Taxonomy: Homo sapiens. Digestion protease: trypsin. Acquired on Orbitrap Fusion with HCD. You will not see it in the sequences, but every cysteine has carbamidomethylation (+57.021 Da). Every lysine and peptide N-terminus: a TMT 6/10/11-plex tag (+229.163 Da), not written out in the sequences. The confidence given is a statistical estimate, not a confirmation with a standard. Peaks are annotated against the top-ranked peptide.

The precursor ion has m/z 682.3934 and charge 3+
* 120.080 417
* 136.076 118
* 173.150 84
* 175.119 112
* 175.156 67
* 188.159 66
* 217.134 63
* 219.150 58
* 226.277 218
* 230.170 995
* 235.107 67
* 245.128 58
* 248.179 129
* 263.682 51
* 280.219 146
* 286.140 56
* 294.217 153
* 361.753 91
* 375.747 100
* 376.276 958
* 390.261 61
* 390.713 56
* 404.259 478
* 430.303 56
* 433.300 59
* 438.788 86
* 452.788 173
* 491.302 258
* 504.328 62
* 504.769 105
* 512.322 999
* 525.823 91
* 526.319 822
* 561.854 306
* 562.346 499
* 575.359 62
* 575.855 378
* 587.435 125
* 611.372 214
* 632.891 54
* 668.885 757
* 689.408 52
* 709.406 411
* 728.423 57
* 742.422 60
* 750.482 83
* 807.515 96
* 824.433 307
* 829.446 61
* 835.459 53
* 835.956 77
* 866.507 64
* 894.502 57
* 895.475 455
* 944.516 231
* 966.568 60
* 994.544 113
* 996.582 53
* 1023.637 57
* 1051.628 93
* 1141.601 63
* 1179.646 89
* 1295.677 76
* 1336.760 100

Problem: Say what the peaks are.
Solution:
mz,ion
120.080,imm. F
136.076,imm. Y
217.134,internal PF-CO
230.170,whole tag
245.128,internal PF
286.140,internal VAD
294.217,b1^2
375.747,b2^2
376.276,y1
404.259,b3^2
452.788,b4^2
491.302,y2
526.319,b5^2
562.346,y3
575.855,b6^2
587.435,b1
611.372,b7^2
668.885,b8^2
709.406,y4
742.422,b9^2
750.482,b2
807.515,b3
824.433,y5
835.459,b11^2
835.956,b11^2 isotope
895.475,y6
994.544,y7
1023.637,a5
1051.628,b5
1141.601,y8
1295.677,y10
1336.760,b8

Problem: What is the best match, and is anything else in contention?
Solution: KYGPFVADFADK, probability 0.99

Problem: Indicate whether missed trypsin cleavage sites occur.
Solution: The number of missed sites is 1: after K1.

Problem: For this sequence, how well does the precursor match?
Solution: Since the calculated m/z is 682.3940, the error works out to -0.9 ppm.

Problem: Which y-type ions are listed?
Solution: y1, y2, y3, y4, y5, y6, y7, y8 and y10.

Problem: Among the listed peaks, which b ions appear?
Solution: b1, b2, b3, b4, b5, b6, b7, b8, b9 and b11.